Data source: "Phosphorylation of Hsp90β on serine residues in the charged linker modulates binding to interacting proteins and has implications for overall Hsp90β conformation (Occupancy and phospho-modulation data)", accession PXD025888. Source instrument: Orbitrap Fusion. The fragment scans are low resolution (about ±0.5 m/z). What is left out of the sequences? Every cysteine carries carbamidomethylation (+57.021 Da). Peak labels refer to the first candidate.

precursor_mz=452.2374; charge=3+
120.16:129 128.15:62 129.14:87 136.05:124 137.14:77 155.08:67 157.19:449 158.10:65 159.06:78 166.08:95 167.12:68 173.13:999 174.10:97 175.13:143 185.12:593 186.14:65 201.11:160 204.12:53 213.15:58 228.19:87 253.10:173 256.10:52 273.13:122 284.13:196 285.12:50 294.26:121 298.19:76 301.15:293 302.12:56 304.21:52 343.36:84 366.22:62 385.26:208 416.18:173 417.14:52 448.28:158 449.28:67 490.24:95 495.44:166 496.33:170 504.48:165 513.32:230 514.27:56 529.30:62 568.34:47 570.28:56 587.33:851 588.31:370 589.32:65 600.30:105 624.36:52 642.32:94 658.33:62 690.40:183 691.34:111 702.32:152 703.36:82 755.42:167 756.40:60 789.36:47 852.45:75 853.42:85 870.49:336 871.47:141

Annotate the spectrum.
298.19 -> y2, 385.26 -> y3, 513.32 -> y4, 755.42 -> y6, 870.49 -> y7, 504.48 -> y8(2+), 600.30 -> b5, 529.30 -> b9(2+), 496.33 -> y4-17, 624.36 -> y5-18, 852.45 -> y7-18, 853.42 -> y7-17, 157.19 -> a2, 185.12 -> y1 or b2, 495.44 -> y8-18(2+) or y4-18, 642.32 -> y5 or y10(2+), 136.05 -> imm Y, 514.27 -> y4 iso1, 756.40 -> y6 iso1, 871.47 -> y7 iso1

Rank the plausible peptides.
AIYHDLEQSIR(+10.01)
How sure: 0.99

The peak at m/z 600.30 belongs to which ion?
For m/z 600.30, the assignment is b5: the first 5 residues (AIYHD), charge 1+.